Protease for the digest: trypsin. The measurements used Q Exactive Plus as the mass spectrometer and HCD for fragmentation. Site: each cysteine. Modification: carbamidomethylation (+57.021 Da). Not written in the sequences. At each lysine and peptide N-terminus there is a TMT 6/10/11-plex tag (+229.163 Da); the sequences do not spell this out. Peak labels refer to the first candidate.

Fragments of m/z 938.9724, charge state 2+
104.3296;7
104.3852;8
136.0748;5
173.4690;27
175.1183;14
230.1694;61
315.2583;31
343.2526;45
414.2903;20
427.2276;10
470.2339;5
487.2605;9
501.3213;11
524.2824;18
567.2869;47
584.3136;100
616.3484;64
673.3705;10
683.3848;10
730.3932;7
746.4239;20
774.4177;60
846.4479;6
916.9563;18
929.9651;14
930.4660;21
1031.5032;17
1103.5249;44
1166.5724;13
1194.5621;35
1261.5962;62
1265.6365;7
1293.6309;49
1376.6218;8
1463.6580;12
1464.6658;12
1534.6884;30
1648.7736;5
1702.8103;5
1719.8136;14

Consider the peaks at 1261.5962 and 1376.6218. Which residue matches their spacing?
The gap equals 115.0256 and corresponds to aspartate (D), which has a residue mass of 115.0269.

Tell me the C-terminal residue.
Residue: arginine (R).

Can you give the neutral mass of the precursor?
M = (m/z − 1.00728) × 2 = 1875.930 Da.

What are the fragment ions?
imm. Y (136.0748), y1 (175.1183), whole tag (230.1694), a1 (315.2583), b1 (343.2526), b2 (414.2903), y4-NH3 (470.2339), y4 (487.2605), b3 (501.3213), y5-NH3 (567.2869), y5 (584.3136), b4 (616.3484), b5 (673.3705), y6 (683.3848), a6 (746.4239), b6 (774.4177), y7 (846.4479), prec-H2O^2 (929.9651), prec-NH3^2 (930.4660), b8 (1031.5032), y9 (1103.5249), a9 (1166.5724), b9 (1194.5621), y11 (1261.5962), a10 (1265.6365), b10 (1293.6309), y12 (1376.6218), y13 (1463.6580), y13 iso1 (1464.6658), y14 (1534.6884)

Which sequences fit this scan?
1. IASDGTPCYVPPTNR, probability 99%

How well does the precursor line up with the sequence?
The expected m/z is 938.9749, making the error -2.6 ppm.

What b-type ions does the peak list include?
b1, b2, b3, b4, b5, b6, b8, b9 and b10.